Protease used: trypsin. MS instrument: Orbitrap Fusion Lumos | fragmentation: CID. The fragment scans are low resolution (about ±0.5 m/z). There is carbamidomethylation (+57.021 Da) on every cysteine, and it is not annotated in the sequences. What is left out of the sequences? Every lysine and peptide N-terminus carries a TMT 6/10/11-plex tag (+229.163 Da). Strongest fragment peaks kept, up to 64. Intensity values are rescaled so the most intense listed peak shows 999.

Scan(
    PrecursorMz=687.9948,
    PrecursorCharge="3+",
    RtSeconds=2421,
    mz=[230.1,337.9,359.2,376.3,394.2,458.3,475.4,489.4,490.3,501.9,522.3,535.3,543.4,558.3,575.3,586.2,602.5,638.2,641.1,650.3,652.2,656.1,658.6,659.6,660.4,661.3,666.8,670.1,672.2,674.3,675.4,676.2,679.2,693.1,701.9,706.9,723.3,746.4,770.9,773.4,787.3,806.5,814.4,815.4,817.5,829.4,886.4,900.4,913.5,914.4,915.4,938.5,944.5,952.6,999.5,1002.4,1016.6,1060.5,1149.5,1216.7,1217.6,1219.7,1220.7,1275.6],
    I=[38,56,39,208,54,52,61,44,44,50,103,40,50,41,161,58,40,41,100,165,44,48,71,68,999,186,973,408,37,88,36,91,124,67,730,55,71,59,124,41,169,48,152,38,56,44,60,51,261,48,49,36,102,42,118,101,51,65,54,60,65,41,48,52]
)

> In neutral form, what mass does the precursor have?
Mass (neutral) 2060.963 Da, computed as (m/z − 1.00728) × 3.

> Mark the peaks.
660.4	b4
701.9	y12(2+)
913.5	b7
661.3	b4+i
787.3	y6
650.3	y5
575.3	y9(2+)
814.4	b6
770.9	b12(2+)
522.3	y4
944.5	b15(2+)
1002.4	y8
1060.5	b8
706.9	b11(2+)
1149.5	y9
394.2	y6(2+)
458.3	b2
1275.6	b10
501.9	y8(2+)
915.4	y7
914.4	b7+i
806.5	b13(2+)
815.4	b6+i

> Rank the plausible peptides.
1) PMSDPGVFSQHQAM(ox)ER 99%

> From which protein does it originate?
Ankyrin repeat domain-containing protein 17 (ANKRD17, O75179), residues 2487 to 2502.

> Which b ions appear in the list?
b2, b4, b6, b7, b8, b10, b11, b12, b13 and b15.

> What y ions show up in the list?
y4, y5, y6, y7, y8, y9 and y12.